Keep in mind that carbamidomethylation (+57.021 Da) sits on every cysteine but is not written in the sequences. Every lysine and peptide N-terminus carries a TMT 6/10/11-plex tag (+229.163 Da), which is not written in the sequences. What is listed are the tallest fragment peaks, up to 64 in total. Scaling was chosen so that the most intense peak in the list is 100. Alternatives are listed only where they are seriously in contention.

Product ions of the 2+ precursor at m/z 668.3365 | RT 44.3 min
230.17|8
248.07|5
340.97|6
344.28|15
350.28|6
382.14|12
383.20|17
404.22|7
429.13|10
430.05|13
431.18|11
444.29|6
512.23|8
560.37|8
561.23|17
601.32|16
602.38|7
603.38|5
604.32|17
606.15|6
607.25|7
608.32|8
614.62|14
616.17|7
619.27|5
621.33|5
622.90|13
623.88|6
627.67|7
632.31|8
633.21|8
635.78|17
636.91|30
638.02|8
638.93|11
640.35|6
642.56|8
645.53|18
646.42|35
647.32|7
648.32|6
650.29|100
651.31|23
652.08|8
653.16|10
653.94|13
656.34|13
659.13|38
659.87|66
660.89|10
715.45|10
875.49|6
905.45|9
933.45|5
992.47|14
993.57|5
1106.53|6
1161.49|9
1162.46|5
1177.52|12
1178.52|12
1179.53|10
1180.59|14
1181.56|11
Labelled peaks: y3+ +TQR at 404.22, y5+ +CG at 621.33, y8+ +GLN at 905.45, y9+ +S at 992.47, b1+ +N at 344.28, b4+ +SGL at 601.32, b5+ +N at 715.45, b6+ +C at 875.49, b9+ +GTQ at 1161.49, y5-NH3+ at 604.32, precursor-H2O++ at 659.13, b4+ M+1 at 602.38, y9+ M+1 at 993.57, b9+ M+1 at 1162.46
Shortlist: {"NSGLNCGTQR": "high"}
Molecular formula: C49[13C]4H91N18[15N]O19S | Precursor mass error: +1.5 ppm | Bond coverage: 7 of 9 | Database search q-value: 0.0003 | Protein: Transcriptional repressor NF-X1 (NFX1, Q12986) | Location: 27-36 | Protein's organism: Homo sapiens | Stretches of unproven order: G3-L4, T8-Q9

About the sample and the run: Species of origin: Homo sapiens. For digestion, trypsin was used. MS/MS on Orbitrap Fusion, fragmentation by CID. Fragment m/z values are accurate only to about 0.5.